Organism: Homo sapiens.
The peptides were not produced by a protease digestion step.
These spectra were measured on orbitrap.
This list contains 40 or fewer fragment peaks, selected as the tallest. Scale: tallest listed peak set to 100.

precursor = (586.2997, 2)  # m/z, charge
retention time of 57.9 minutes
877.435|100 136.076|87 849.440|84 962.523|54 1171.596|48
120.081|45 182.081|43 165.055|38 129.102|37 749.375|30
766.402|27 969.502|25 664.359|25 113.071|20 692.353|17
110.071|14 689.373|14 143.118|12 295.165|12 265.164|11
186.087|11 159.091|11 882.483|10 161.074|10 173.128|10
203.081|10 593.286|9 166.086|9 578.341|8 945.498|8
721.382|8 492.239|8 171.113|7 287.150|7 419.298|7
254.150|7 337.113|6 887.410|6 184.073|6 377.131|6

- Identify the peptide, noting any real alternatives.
  GMFRTVGQLY (99%)

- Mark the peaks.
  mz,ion
120.081,F immonium
136.076,Y immonium
161.074,a2
182.081,y1
295.165,y2
492.239,b4
593.286,b5
664.359,a6
692.353,b6
721.382,a7
749.375,b7
849.440,a8
877.435,b8
1171.596,precursor

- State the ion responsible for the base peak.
  m/z 877.435 is assigned as b8, that is, the first 8 residues (GMFRTVGQ), charge 1+.

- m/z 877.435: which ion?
  m/z: 877.435 | Ion: b8 | Description: the first 8 residues (GMFRTVGQ), charge 1+

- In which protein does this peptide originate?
  Myosin-10 (MYH10, P35580), residues 648 to 657; number of other genes with the same peptide: 3.